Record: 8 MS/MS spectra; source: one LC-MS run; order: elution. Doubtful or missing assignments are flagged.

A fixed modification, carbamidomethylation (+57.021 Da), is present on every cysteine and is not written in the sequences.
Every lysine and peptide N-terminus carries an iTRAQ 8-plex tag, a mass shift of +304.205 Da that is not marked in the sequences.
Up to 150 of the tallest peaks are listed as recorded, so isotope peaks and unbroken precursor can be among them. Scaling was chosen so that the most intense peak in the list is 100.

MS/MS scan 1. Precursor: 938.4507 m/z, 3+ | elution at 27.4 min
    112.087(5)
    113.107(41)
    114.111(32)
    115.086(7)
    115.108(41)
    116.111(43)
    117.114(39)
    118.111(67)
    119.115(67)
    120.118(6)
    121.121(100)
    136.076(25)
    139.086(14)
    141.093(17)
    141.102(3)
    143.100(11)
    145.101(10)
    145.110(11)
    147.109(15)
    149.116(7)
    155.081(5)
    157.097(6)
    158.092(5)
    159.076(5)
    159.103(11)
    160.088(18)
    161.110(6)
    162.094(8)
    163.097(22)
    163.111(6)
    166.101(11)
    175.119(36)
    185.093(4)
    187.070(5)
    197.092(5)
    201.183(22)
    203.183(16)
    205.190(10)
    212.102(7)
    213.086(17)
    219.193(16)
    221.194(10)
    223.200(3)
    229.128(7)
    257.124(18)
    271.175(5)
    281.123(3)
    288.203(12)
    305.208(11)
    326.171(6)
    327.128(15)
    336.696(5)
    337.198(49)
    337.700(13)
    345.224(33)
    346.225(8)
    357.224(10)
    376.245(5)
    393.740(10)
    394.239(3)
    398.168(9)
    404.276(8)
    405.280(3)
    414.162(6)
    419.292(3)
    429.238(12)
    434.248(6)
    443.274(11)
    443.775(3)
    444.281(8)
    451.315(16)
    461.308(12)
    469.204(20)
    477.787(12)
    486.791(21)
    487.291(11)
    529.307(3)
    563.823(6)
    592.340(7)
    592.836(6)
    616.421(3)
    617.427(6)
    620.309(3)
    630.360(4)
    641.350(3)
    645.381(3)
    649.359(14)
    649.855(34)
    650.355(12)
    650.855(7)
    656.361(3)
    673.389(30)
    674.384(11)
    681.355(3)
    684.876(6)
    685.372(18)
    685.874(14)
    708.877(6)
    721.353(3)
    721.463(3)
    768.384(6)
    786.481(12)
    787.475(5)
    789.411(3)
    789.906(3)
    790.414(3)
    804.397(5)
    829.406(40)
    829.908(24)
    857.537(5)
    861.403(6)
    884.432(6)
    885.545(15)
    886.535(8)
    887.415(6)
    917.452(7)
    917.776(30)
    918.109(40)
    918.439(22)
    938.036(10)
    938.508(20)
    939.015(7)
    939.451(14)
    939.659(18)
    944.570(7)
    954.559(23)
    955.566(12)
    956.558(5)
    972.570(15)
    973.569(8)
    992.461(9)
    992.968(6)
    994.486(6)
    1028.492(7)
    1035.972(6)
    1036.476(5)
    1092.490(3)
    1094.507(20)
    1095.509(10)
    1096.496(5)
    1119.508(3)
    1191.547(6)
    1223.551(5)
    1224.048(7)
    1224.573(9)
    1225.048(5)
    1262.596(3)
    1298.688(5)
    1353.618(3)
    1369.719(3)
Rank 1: RPDIVSPGGNAYGEEMTATCLRD (99%)
PTMs: only the fixed ones
Theoretical neutral mass: 2812.3427 Da
Identified fragments:
ion	m/z
b1	461.308
b3	673.389
b3 2+	337.198
b4	786.481
b4 2+	393.740
b5	885.545
b5 2+	443.274
b6	972.570
b6 2+	486.791
b8 2+	563.823
b9 2+	592.340
b10 2+	649.359
b11 2+	684.876
b21 2+	1262.596
b2-NH3 2+	271.175
b3-NH3	656.361
b6-H2O	954.559
b6-H2O 2+	477.787
a6	944.570
internal PGG	212.102
internal PDI	326.171
Imm-R-NH3	112.087
Imm-Y	136.076
whole tag	305.208
reporter	113.107
reporter	114.111
reporter	115.108
reporter	116.111
reporter	117.114
reporter	118.111
reporter	119.115
reporter	120.118
reporter	121.121
b3 2+ isotope	337.700
b4 2+ isotope	394.239
b5 2+ isotope	443.775
b6 2+ isotope	487.291
b9 2+ isotope	592.836
b6-H2O isotope	955.566
b6 isotope	973.569

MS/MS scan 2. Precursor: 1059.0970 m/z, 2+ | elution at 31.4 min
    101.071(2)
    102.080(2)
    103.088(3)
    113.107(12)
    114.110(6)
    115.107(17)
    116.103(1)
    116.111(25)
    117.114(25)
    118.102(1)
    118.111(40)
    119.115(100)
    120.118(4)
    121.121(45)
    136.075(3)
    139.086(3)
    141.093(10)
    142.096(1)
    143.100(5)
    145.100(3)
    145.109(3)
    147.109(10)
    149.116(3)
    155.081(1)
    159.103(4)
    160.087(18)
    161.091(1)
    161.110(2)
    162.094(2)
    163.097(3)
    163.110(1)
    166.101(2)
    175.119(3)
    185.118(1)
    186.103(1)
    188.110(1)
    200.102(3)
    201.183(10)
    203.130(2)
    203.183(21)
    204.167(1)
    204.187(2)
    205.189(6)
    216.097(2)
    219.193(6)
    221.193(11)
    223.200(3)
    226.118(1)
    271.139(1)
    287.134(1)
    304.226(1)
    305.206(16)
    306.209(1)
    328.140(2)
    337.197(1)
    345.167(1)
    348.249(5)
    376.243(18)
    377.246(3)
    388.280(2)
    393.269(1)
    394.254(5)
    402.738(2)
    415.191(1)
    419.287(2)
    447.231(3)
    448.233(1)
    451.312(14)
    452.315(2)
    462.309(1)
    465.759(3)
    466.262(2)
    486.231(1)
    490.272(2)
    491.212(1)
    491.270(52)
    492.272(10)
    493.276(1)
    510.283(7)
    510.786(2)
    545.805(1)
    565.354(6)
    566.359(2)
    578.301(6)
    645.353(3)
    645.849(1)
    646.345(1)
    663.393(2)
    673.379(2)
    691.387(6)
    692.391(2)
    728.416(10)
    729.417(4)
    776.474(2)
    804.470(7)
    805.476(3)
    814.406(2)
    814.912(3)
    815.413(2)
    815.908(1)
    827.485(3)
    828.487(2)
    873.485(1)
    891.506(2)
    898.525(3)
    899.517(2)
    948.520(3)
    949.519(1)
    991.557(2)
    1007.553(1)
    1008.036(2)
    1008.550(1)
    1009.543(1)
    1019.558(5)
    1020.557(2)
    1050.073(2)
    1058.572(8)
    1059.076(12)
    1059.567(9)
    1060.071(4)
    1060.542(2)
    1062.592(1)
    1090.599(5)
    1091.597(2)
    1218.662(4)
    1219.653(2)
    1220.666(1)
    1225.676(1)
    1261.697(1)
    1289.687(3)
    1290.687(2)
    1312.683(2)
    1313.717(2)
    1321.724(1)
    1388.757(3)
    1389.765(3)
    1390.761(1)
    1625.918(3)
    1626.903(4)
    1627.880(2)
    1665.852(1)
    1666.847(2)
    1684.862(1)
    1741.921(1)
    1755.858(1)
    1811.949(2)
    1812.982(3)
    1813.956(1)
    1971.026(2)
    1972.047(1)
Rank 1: AN(deam)SLISGAAQAVYNK isolated at M+1 (90%)
PTMs: deamidation on N2
Theoretical neutral mass: 2115.1785 Da
Identified fragments:
ion	m/z
y1	451.312
y2	565.354
y3	728.416
y4	827.485
y5	898.525
y9	1225.676
y10	1312.683
y13	1625.918
b1	376.243
b2	491.270
b3	578.301
b4	691.387
b5	804.470
b6	891.506
b7	948.520
b8	1019.558
b9	1090.599
b10	1218.662
b11	1289.687
b12	1388.757
b14	1665.852
y6-NH3	1009.543
b4-H2O	673.379
b6-H2O	873.485
a1	348.249
a4	663.393
a5	776.474
a8	991.557
a11	1261.697
prec-NH3 2+	1050.073
internal AQ	200.102
internal SGA	216.097
internal AAQ	271.139
internal SGAA	287.134
Imm-Q	101.071
Imm-Y	136.075
reporter	113.107
reporter	114.110
reporter	115.107
reporter	116.103
reporter	116.111
reporter	117.114
reporter	118.102
reporter	118.111
reporter	119.115
reporter	120.118
reporter	121.121
b1 isotope	377.246
y1 isotope	452.315
b2 isotope	492.272
b2 2nd isotope	493.276
y2 isotope	566.359
b4 isotope	692.391
y3 isotope	729.417
b5 isotope	805.476
y4 isotope	828.487
b7 isotope	949.519
b8 isotope	1020.557
b9 isotope	1091.597
b11 isotope	1290.687
b12 isotope	1389.765
b12 2nd isotope	1390.761
b14 isotope	1666.847

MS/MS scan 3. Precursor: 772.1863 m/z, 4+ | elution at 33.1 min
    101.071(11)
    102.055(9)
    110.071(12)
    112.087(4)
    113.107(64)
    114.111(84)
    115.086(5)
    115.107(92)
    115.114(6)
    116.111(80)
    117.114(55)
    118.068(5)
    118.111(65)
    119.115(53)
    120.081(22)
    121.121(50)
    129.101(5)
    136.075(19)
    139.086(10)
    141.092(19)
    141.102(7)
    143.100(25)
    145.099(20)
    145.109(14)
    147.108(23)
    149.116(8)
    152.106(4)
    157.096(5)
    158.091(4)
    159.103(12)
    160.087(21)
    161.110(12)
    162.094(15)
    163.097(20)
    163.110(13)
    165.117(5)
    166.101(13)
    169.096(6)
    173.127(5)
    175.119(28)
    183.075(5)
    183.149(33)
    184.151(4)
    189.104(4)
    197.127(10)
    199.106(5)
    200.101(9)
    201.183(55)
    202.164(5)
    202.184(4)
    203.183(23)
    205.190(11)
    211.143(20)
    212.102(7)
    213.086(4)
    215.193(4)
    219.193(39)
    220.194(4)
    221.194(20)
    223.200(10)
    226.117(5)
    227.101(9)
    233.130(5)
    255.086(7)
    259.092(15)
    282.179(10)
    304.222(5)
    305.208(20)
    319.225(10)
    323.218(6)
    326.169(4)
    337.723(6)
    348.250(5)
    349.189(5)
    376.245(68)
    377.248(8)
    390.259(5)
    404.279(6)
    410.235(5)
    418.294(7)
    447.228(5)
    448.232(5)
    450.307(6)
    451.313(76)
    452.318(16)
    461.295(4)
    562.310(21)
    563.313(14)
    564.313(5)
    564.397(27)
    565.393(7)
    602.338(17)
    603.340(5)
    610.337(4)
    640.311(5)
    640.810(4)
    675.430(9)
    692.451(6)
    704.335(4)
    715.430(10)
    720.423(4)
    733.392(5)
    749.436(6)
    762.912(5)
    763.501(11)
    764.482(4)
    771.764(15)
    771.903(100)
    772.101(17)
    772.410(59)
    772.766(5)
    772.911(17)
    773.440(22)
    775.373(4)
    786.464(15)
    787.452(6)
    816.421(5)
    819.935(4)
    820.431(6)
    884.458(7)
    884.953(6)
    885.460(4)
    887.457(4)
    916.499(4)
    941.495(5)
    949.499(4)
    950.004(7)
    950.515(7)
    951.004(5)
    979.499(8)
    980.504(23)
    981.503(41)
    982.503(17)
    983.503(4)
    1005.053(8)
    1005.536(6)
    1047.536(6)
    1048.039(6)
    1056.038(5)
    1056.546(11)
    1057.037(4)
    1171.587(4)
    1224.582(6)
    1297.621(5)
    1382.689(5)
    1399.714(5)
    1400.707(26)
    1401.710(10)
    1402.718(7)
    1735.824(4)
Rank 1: APELAPNQELRDEITEPIAQIK isolated at M+2 (95%)
PTMs: only the fixed ones
Theoretical neutral mass: 3082.7124 Da
Identified fragments:
ion	m/z
y1	451.313
y2	564.397
y3	692.451
y4	763.501
b1	376.245
b3	602.338
b4	715.430
b5	786.464
b12 2+	819.935
b13 2+	884.458
b16 2+	1056.038
y3-NH3	675.430
b16-NH3 2+	1047.536
a1	348.250
internal LAP	282.179
internal PIAQ	410.235
Imm-Q	101.071
Imm-E	102.055
Imm-R-NH3	112.087
whole tag	305.208
reporter	113.107
reporter	114.111
reporter	115.107
reporter	115.114
reporter	116.111
reporter	117.114
reporter	118.111
reporter	119.115
reporter	121.121
b1 isotope	377.248
y1 isotope	452.318
b3 isotope	603.340
b12 2+ isotope	820.431
b13 2+ isotope	884.953
b13 2+ 2nd isotope	885.460
b16-NH3 2+ isotope	1048.039
b16 2+ isotope	1056.546

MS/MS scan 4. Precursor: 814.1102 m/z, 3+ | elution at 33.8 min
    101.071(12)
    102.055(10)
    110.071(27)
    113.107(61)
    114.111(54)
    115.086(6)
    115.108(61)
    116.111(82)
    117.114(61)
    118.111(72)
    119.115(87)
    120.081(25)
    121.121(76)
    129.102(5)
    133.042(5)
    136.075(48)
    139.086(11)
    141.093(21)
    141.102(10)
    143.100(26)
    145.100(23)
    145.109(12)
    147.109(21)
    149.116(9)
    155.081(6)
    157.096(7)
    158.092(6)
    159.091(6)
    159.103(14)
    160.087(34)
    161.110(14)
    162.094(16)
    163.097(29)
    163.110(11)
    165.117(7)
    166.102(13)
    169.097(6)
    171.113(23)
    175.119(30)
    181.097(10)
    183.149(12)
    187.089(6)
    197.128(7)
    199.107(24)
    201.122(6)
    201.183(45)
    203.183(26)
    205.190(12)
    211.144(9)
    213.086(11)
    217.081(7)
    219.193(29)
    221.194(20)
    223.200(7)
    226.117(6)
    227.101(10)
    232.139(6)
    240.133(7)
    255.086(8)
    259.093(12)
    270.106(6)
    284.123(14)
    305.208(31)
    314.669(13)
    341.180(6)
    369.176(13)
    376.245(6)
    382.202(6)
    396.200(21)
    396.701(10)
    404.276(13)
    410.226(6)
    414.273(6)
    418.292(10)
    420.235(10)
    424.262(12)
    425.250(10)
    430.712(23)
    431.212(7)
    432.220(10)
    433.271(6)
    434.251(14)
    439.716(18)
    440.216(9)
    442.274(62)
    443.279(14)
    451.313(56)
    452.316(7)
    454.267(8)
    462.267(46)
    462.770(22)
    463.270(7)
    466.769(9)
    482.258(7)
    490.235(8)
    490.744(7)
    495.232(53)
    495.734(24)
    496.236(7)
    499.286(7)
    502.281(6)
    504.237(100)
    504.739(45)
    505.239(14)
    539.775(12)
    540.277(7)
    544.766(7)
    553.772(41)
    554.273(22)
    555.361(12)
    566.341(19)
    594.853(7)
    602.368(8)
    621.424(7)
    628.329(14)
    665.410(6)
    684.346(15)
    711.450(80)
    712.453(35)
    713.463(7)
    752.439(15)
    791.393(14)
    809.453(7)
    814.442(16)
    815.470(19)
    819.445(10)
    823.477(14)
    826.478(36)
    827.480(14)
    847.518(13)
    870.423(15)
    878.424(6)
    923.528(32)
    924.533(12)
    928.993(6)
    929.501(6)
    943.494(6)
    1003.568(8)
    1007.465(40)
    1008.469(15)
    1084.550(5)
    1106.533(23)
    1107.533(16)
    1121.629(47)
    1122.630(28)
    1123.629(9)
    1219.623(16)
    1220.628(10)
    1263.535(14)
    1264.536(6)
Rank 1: HGEYSEVLVPTPN(deam)GVIPIGR isolated at M+1 (90%)
PTMs: deamidation on N13
Theoretical neutral mass: 2438.3112 Da
Identified fragments:
ion	m/z
y1	175.119
y2	232.139
y5	555.361
y7	711.450
y8	826.478
y9	923.528
y9 2+	462.267
y11	1121.629
b1	442.274
b2	499.286
b3	628.329
b3 2+	314.669
b4	791.393
b4 2+	396.200
b5	878.424
b5 2+	439.716
b6	1007.465
b6 2+	504.237
b7	1106.533
b7 2+	553.772
b8	1219.623
y1-NH3	158.092
y4-H2O	424.262
y4-NH3	425.250
y8-NH3	809.453
b5-H2O 2+	430.712
b6-H2O 2+	495.232
b7-H2O 2+	544.766
a1	414.273
internal GV-CO	129.102
internal GV	157.096
internal IG	171.113
internal PT-H2O	181.097
internal IP-CO	183.149
internal VP	197.128
internal PT	199.107
internal IP	211.144
internal PN(deam)	213.086
internal SE	217.081
internal PN(deam)G	270.106
internal PN(deam)GV	369.176
internal PN(deam)GVI	482.258
Imm-E	102.055
Imm-H	110.071
Imm-Y	136.075
reporter	113.107
reporter	114.111
reporter	115.108
reporter	116.111
reporter	117.114
reporter	118.111
reporter	119.115
reporter	121.121
b4 2+ isotope	396.701
b5-H2O 2+ isotope	431.212
b5 2+ isotope	440.216
b1 isotope	443.279
y9 2+ isotope	462.770
y9 2+ 2nd isotope	463.270
b6-H2O 2+ isotope	495.734
b6-H2O 2+ 2nd isotope	496.236
b6 2+ isotope	504.739
b6 2+ 2nd isotope	505.239
b7 2+ isotope	554.273
y7 isotope	712.453
y7 2nd isotope	713.463
y8 isotope	827.480
y9 isotope	924.533
b6 isotope	1008.469
b7 isotope	1107.533
y11 isotope	1122.630
y11 2nd isotope	1123.629
b8 isotope	1220.628

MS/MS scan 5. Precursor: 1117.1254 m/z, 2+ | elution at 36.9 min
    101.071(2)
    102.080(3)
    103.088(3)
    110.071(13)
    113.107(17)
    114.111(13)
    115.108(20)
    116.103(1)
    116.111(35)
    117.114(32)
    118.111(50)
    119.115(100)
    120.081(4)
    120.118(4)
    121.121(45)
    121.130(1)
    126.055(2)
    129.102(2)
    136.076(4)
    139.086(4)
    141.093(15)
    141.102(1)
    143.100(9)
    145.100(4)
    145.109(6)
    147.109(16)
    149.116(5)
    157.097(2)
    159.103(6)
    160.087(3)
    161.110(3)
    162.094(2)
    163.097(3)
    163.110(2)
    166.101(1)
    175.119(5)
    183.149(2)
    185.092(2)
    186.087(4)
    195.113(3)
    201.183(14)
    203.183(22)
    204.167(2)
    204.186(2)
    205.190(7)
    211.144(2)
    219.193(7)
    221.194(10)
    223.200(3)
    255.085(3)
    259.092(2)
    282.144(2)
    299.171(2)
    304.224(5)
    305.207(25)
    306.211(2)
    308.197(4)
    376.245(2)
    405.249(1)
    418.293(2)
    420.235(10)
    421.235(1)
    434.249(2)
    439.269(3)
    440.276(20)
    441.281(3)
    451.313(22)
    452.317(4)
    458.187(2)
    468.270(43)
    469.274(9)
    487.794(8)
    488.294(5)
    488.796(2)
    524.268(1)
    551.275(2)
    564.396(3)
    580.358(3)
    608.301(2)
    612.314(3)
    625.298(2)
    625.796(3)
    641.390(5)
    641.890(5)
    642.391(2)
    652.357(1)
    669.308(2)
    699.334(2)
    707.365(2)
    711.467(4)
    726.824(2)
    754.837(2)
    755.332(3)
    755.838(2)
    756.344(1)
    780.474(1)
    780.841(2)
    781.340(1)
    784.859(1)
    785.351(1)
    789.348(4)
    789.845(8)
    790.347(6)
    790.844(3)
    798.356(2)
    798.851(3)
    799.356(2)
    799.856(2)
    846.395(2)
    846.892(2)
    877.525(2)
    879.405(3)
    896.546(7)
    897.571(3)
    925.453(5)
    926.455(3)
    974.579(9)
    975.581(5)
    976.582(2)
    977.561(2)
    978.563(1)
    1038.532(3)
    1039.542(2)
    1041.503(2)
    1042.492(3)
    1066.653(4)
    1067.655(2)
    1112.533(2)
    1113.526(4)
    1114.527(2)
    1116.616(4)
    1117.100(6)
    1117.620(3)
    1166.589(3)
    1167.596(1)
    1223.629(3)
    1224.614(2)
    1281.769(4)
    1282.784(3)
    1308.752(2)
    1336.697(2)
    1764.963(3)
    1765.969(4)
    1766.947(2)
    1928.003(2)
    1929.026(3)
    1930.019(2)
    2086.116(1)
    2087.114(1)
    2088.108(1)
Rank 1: YPSSGELQGIGQFLK isolated at M+1 (99%)
PTMs: only the fixed ones
Theoretical neutral mass: 2231.2411 Da
Identified fragments:
ion	m/z
y1	451.313
y2	564.396
y3	711.467
y5	896.546
y7	1066.653
y14	1764.963
b1	468.270
b3	652.357
b6	925.453
b7	1038.532
b8	1166.589
b9	1223.629
b10	1336.697
a1	440.276
prec 2+	1116.616
internal LQG	299.171
internal PSSGE	458.187
Imm-Q	101.071
Imm-Y	136.076
reporter	113.107
reporter	114.111
reporter	115.108
reporter	116.103
reporter	116.111
reporter	117.114
reporter	118.111
reporter	119.115
reporter	120.118
reporter	121.121
a1 isotope	441.281
y1 isotope	452.317
b1 isotope	469.274
b6 isotope	926.455
b7 isotope	1039.542
y7 isotope	1067.655
b8 isotope	1167.596
y14 isotope	1765.969

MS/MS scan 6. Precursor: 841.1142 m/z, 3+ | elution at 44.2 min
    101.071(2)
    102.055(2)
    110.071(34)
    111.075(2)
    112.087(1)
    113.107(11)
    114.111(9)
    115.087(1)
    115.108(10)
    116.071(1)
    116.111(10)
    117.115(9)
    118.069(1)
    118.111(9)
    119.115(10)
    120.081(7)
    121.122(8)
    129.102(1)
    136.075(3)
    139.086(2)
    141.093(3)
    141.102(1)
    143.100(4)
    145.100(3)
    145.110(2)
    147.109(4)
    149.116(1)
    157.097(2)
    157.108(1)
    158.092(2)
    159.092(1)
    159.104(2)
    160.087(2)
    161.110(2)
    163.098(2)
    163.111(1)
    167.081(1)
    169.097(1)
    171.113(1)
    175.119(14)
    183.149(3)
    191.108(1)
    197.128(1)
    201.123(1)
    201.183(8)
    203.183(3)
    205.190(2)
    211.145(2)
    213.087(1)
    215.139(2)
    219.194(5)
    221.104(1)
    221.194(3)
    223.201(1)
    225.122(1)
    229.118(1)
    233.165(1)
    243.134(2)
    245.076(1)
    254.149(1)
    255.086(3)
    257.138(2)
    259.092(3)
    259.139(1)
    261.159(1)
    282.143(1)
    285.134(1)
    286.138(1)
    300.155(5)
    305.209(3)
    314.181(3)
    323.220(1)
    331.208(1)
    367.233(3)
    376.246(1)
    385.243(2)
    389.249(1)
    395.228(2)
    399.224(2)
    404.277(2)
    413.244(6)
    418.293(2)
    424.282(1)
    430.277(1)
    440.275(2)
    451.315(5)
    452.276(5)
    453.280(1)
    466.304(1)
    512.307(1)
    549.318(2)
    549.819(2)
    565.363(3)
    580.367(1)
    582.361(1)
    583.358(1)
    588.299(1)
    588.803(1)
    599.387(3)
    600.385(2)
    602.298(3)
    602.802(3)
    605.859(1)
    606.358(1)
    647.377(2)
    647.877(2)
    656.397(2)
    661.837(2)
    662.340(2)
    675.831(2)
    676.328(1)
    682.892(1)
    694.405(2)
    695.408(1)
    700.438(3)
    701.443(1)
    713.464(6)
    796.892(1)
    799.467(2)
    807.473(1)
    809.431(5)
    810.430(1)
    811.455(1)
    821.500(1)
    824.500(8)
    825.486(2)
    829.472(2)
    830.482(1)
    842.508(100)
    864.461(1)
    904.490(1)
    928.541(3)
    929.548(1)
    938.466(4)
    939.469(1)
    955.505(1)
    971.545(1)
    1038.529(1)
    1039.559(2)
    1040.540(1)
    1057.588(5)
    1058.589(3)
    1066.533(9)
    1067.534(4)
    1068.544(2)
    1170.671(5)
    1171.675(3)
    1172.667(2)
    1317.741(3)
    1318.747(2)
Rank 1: FLEDEQHFIEVETPILTR isolated at M+1 (99%)
PTMs: only the fixed ones
Theoretical neutral mass: 2519.3215 Da
Identified fragments:
ion	m/z
y1	175.119
y3	389.249
y5	599.387
y6	700.438
y7	829.472
y8	928.541
y9	1057.588
y10	1170.671
y11	1317.741
b1	452.276
b2	565.363
b3	694.405
b4	809.431
b5	938.466
b6	1066.533
b7 2+	602.298
b8 2+	675.831
b10 2+	796.892
y1-H2O	157.108
y1-NH3	158.092
y2-NH3	259.139
y5-NH3	582.361
y7-H2O	811.455
y9-H2O	1039.559
a1	424.282
Imm-Q	101.071
Imm-E	102.055
Imm-H	110.071
Imm-R-NH3	112.087
whole tag	305.209
reporter	113.107
reporter	114.111
reporter	115.108
reporter	116.111
reporter	117.115
reporter	118.111
reporter	119.115
reporter	121.122
Imm-H isotope	111.075
b1 isotope	453.280
y5 isotope	600.385
b7 2+ isotope	602.802
b8 2+ isotope	676.328
b3 isotope	695.408
y6 isotope	701.443
b4 isotope	810.430
y7 isotope	830.482
y8 isotope	929.548
b5 isotope	939.469
y9 isotope	1058.589
b6 isotope	1067.534
b6 2nd isotope	1068.544
y10 isotope	1171.675
y11 isotope	1318.747

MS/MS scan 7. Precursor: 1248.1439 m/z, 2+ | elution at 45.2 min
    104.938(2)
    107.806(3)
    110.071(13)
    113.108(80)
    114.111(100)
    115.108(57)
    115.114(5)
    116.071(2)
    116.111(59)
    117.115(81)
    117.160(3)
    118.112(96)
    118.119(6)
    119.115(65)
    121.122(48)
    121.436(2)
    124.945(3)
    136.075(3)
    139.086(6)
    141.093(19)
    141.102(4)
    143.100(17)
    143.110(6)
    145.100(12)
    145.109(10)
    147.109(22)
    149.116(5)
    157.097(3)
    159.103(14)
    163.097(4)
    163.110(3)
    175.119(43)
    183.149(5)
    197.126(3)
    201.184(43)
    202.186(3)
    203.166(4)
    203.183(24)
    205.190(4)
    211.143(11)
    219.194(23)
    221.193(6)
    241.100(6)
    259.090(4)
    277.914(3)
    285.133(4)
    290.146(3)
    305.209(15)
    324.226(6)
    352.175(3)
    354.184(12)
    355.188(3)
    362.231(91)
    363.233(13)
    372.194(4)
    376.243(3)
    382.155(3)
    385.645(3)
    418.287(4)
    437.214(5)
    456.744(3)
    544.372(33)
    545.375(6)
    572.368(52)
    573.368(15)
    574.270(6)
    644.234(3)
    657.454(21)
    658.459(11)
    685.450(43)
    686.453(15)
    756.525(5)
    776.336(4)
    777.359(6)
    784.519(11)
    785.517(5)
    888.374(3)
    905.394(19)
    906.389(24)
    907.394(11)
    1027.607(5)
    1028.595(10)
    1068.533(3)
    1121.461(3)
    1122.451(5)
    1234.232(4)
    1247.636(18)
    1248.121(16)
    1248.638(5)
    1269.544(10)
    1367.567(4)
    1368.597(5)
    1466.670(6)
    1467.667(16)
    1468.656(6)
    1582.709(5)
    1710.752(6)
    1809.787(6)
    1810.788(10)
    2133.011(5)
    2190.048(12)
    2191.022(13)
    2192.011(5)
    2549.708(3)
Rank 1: GPLLVQ(deam)DVVFTDEMAHFDR isolated at M+1 (60%) or GPLLVQDVVFTDEMAHFDR isolated at M+2 (30%)
A deamidated peptide is hard to tell from a heavier isotope of the unmodified one.
Identified fragments (best match):
ion	m/z
y1	175.119
y2	290.146
y3	437.214
y4	574.270
y6	776.336
y7	905.394
y9	1121.461
y12	1466.670
y14	1710.752
y15	1809.787
y18	2133.011
b1	362.231
b3	572.368
b4	685.450
b5	784.519
b7	1028.595
y7-NH3	888.374
a3	544.372
a4	657.454
a5	756.525
internal PL-CO	183.149
internal PL	211.143
internal HF	285.133
internal PLL	324.226
Imm-H	110.071
whole tag	305.209
reporter	113.108
reporter	114.111
reporter	115.108
reporter	115.114
reporter	116.111
reporter	117.115
reporter	118.112
reporter	118.119
reporter	119.115
reporter	121.122
b1 isotope	363.233
a3 isotope	545.375
b3 isotope	573.368
a4 isotope	658.459
b4 isotope	686.453
b5 isotope	785.517
y7 isotope	906.389
y7 2nd isotope	907.394
y12 isotope	1467.667
y15 isotope	1810.788

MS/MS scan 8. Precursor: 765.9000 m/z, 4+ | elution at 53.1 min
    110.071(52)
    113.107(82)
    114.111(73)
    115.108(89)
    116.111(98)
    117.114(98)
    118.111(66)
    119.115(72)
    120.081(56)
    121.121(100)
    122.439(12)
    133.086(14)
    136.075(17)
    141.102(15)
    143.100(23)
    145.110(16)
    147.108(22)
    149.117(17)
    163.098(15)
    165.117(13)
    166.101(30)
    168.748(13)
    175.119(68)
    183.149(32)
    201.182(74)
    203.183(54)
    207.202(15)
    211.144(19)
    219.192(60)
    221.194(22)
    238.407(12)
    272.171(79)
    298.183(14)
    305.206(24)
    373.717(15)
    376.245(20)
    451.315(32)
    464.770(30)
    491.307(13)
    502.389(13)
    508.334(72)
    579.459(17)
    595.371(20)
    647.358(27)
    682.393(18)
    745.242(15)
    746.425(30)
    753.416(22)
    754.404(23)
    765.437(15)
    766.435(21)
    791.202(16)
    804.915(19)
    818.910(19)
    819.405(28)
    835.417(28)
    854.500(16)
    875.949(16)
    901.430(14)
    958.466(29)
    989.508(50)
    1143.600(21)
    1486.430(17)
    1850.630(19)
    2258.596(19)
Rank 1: AFTEIFELDEHLLN(deam)VACASSGK (85%)
PTMs: deamidation on N14
Theoretical neutral mass: 3059.5735 Da
Identified fragments:
ion	m/z
y1	451.315
y2	508.334
y3	595.371
y3 2+	298.183
y4	682.393
b1	376.245
b4	753.416
b11 2+	818.910
b14 2+	989.508
y2-NH3	491.307
Imm-H	110.071
reporter	113.107
reporter	114.111
reporter	115.108
reporter	116.111
reporter	117.114
reporter	118.111
reporter	119.115
reporter	121.121
b11 2+ isotope	819.405

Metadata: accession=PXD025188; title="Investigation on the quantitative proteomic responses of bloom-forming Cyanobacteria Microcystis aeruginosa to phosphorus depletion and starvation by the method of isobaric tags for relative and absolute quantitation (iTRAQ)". The sample was taken from Microcystis aeruginosa. The study asks how phosphorus limitation changes the proteome of the bloom-forming cyanobacterium Microcystis aeruginosa FACHB-905 and its microcystin production. Cultures were grown for 7 days at 5.4, 0.054 or 0 mg/L phosphorus, and biological replicates were combined in one 8-plex iTRAQ experiment. The runs are the 15 SCX fractions of that single labelled mixture. The enzyme used for digestion was trypsin. Which instrument and fragmentation? Q Exactive HF and HCD.